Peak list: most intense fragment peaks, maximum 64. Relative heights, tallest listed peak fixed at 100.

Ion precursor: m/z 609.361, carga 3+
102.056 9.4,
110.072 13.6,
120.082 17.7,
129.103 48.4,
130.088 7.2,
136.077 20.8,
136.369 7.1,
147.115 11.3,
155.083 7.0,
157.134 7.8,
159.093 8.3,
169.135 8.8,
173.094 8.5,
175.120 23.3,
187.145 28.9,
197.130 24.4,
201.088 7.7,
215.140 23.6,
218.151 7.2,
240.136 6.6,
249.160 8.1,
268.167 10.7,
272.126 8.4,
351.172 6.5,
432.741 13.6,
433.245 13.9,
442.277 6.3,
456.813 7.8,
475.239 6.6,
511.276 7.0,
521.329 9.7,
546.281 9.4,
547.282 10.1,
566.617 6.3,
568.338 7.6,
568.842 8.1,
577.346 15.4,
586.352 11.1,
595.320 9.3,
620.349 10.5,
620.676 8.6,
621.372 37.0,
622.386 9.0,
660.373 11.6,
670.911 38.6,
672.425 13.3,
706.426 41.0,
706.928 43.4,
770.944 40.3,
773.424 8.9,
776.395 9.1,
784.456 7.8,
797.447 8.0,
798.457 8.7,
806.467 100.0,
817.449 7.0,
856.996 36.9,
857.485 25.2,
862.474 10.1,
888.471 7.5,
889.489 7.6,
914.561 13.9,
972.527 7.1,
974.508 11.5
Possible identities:
#1 LTAEAVAEELGILRGKR (almost certain)
Molecular formula: C79H140N24O25
Monoisotopic mass: 1825.0421 Da
Explained intensity: 52%
Bonds covered: 9 of 16
Species: Acididesulfobacillus acetoxydans
Neutral mass: 1825.061 Da
Order taken from the database: A7-E8, L10-K16
Ion assignments: 175.120 = y1, 456.813 = y8^2+, 521.329 = y9^2+, 621.372 = y11^2+, 670.911 = y12^2+, 706.426 = y13^2+, 770.944 = y14^2+, 806.467 = y15^2+, 856.996 = y16^2+, 215.140 = b2, 577.346 = y10-NH3^2+, 197.130 = b2-H2O, 268.167 = b3-H2O, 187.145 = a2, 155.083 = int(TA-H2O), 173.094 = int(TA), 201.088 = int(AE), 272.126 = int(AEA), 102.056 = E immonium, 706.928 = y13^2+ isotope

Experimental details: Taxonomy: Acididesulfobacillus acetoxydans. Sample conditions: strain: DSM 29876; material: cells; medium: anoxic basal medium with glycerol and yeast extract; time: mid-exponential phase; treatment: sulfate as electron acceptor (20 mM sulfate). enzyme=trypsin. Acquisition: HCD on Orbitrap Exploris 480.